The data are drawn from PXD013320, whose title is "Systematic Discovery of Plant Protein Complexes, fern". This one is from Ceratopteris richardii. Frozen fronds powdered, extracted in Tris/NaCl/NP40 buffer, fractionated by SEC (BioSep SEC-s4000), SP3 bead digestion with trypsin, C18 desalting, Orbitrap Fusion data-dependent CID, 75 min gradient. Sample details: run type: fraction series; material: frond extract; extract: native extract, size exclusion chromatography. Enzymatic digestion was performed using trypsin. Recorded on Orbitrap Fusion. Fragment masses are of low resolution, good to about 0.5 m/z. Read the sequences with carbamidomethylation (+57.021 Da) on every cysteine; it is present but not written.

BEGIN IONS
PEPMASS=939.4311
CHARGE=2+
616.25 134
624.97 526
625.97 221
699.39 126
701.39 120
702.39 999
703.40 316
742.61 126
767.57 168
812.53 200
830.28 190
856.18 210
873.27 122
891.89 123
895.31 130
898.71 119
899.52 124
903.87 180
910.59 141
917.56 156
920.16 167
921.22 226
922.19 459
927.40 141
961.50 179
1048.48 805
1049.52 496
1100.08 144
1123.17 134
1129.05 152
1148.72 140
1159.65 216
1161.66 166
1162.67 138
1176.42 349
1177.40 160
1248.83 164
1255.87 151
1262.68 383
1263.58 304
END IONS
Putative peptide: DSNADITISCVPIDDSR
Posterior probability: 0.90
Could also be: none in contention
PTMs: only the fixed ones; Monoisotopic mass: 1876.8473 Da; Mass error: +0.2 ppm; Matched intensity: 51%; Backbone bonds with an ion: 5 of 16; Source protein: Glucose-1-phosphate adenylyltransferase (KP509_10G070100, A0A8T2U2Y2); Species: Ceratopteris richardii; Precursor neutral mass: 1876.848 Da; Order not fixed by the main ion series: D1-I6, C10-V11, P12-R17
Fragment ions: 702.39 (y6+) | 961.50 (y8+) | 1048.48 (y9+) | 1161.66 (y10+) | 1262.68 (y11+) | 616.25 (b6+) | 917.56 (b9+) | 1176.42 (b11+) | 699.39 (b7-H2O+) | 899.52 (b9-H2O+) | 703.40 (y6+ iso1) | 1049.52 (y9+ iso1) | 1162.67 (y10+ iso1) | 1177.40 (b11+ iso1) | 1263.58 (y11+ iso1)